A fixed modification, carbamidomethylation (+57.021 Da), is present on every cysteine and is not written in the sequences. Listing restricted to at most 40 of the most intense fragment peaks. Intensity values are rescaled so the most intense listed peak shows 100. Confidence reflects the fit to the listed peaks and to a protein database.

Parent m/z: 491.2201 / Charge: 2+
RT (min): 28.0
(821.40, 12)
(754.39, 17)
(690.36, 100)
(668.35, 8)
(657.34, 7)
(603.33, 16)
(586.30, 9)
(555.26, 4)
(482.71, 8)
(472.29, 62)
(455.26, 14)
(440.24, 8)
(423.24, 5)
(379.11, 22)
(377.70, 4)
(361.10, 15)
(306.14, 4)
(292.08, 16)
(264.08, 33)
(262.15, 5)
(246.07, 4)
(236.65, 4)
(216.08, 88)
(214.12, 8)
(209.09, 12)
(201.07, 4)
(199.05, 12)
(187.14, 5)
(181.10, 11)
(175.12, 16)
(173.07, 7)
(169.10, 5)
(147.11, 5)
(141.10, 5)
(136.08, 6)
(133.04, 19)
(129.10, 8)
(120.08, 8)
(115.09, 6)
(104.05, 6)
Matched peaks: y1 +R at 175.12 | y4 +ELW at 603.33 | y5 +S at 690.36 | y6 +M at 821.40 | b2 +CM at 292.08 | b3 +S at 379.11 | y4-NH3 at 586.30 | b3-H2O at 361.10 | a1 at 133.04 | a2 at 264.08 | precursor-NH3²⁺ at 482.71 | imm(M) at 104.05
Best match: CMSELWR
Confidence: 70%
Observed mass: 980.426 Da

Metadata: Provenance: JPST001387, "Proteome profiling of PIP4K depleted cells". The sample under study is from Homo sapiens. Conditions of this sample: strain: U2OS; material: cells. The digest was prepared with trypsin. These spectra were measured on Q Exactive.